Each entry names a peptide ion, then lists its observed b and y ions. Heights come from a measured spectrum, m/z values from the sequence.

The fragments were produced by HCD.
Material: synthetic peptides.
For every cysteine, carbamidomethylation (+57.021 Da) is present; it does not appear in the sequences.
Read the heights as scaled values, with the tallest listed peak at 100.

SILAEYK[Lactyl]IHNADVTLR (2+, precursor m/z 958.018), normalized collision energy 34
175.1190	35	y1
201.1234	43	b2
288.2030	8	y2
314.2074	34	b3
385.2445	14	b4
389.2507	10	y3
463.2462	4	y8²⁺
488.3191	33	y4
514.2871	9	b5
519.7881	4	y9²⁺
603.3461	8	y5
619.8462	5	y10²⁺
674.3832	12	y6
677.3505	11	b6
701.3779	14	y11²⁺
765.8992	6	y12²⁺
788.4261	34	y7
801.4177	9	y13²⁺
857.9598	12	y14²⁺
877.4666	5	b7
925.4850	100	y8
1038.5691	59	y9
1127.6095	5	b9
1238.6852	48	y10
1401.7485	33	y11
1427.7166	4	b12
1530.7911	26	y12
1601.8282	21	y13
1714.9122	4	y14

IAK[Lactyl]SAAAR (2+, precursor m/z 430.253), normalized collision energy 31
175.1190	27	y1
185.1284	26	b2
246.1561	6	y2
272.1605	24	b5²⁺
317.1932	7	y3
338.1928	27	y6²⁺
373.7114	8	y7²⁺
385.2445	17	b3
388.2303	16	y4
472.2766	3	b4
475.2623	100	y5
614.3508	1	b6
675.3784	66	y6
746.4155	59	y7

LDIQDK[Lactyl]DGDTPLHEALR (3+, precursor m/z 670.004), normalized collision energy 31
175.1190	83	y1
229.1183	100	b2
288.2030	17	y2
313.1745	37	y5²⁺
342.2024	33	b3
359.2401	36	y3
418.2429	40	y7²⁺
468.7667	15	y8²⁺
470.2609	8	b4
488.2827	20	y4
554.7909	11	y10²⁺
612.3044	34	y11²⁺
625.3416	39	y5
712.3624	50	y12²⁺
738.4257	17	y6
760.8650	2	b13²⁺
769.8759	65	y13²⁺
785.4039	13	b6
825.3863	48	b14²⁺
833.9052	25	y14²⁺
835.4785	75	y7
860.9048	6	b15²⁺
890.4472	26	y15²⁺
936.5261	14	y8
947.9607	11	y16²⁺
1173.5270	12	b10
1223.6014	16	y11

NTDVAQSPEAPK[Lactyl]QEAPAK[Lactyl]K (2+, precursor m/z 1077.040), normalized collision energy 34
216.0979	100	b2
331.1248	71	b3
347.2289	28	y2
430.1932	56	b4
501.2303	21	b5
515.3188	95	y4
586.3559	26	y5
715.3985	20	y6
843.4570	16	y7
1140.6259	70	y9
1437.7584	66	y12
1524.7904	24	y13

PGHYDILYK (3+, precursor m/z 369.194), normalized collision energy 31
146.5739	8	b3²⁺
147.1128	63	y1
155.0815	5	b2
268.6758	1	y4²⁺
285.6190	100	b5²⁺
292.1404	40	b3
310.1761	77	y2
326.1892	2	y5²⁺
342.1610	10	b6²⁺
407.7209	1	y6²⁺
423.2602	43	y3
455.2037	7	b4
476.2504	4	y7²⁺
480.2347	1	b8²⁺
504.7611	17	y8²⁺
536.3442	23	y4
570.2307	68	b5
651.3712	15	y5
683.3148	27	b6
796.3988	6	b7
814.4345	6	y6

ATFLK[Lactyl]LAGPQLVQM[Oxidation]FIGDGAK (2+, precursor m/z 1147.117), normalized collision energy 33
147.1128	16	y1
173.0921	6	b2
218.1499	8	y2
275.1714	51	y3
320.1605	75	b3
390.1983	16	y4
433.2445	72	b4
447.2198	86	y5
560.3038	38	y6
633.3607	60	b5
656.3872	3	b12²⁺
707.3723	53	y7
710.3687	6	y13²⁺
746.4447	27	b6
817.4818	11	b7
854.4077	26	y8
874.5033	7	b8
982.4662	39	y9
1081.5347	35	y10
1194.6188	16	y11
1212.6987	3	b11
1322.6772	6	y12
1419.7301	65	y13
1476.7516	100	y14
1547.7887	66	y15
1660.8727	32	y16
1860.9888	4	y17

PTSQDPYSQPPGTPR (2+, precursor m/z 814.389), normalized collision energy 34
175.1190	21	y1
199.1077	13	b2
272.1717	10	y2
286.1397	6	b3
373.2194	3	y3
414.1983	8	b4
430.2408	5	y4
527.2936	9	y5
529.2253	29	b5
550.2802	3	y10²⁺
624.3464	66	y6
752.4050	8	y7
839.4370	14	y8
1002.5003	7	y9
1004.4319	4	b9
1099.5531	100	y10
1214.5801	17	y11
1342.6385	7	y12
1429.6707	13	y13

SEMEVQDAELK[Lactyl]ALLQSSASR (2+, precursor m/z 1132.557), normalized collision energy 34
175.1190	40	y1
217.0819	60	b2
262.1510	7	y2
333.1881	10	y3
348.1224	23	b3
420.2201	18	y4
477.1650	51	b4
507.2521	46	y5
576.2334	6	b5
635.3107	41	y6
748.3948	61	y7
861.4789	45	y8
932.5160	100	y9
1132.4827	7	b10
1132.6321	58	y10
1245.7162	56	y11
1374.7587	46	y12
1445.7958	43	y13
1560.8228	34	y14
1688.8813	35	y15
1787.9497	11	y16

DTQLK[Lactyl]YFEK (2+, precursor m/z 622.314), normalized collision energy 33
147.1128	43	y1
217.0819	30	b2
276.1554	28	y2
345.1405	24	b3
393.7053	4	y5²⁺
423.2238	53	y3
458.2245	13	b4
586.2871	82	y4
786.4033	100	y5
899.4873	80	y6
1027.5459	27	y7